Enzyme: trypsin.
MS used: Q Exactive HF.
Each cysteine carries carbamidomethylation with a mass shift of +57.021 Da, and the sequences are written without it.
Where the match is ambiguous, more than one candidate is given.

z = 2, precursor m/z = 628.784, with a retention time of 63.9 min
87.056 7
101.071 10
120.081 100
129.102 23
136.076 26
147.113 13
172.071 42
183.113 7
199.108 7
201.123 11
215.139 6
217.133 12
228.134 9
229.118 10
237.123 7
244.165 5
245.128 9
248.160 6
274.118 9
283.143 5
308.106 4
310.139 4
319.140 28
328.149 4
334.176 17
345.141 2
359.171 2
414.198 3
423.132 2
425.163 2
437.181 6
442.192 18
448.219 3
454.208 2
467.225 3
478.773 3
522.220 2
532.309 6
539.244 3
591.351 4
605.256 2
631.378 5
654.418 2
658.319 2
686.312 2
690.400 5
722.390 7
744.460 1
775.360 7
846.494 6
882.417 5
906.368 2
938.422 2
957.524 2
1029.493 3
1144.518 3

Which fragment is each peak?
y2 +FA at 237.12; y3 +P at 334.18; y4 +N at 448.22; y7 +PTE at 775.36; y8 +Y at 938.42; b2 +GN at 172.07; b3 +F at 319.14; b8-NH3 at 906.37; internal-PT at 199.11; internal-PF-CO at 217.13; internal-PF at 245.13; internal-PTE-H2O at 310.14; internal-PTE at 328.15; internal-TEN at 345.14; internal-NPF at 359.17; internal-PTEN at 442.19; internal-PTENP at 539.24; internal-PTENPF at 686.31; imm. N at 87.06; imm. F at 120.08; imm. Y at 136.08

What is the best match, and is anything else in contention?
  GNFYPTENPFA [confident]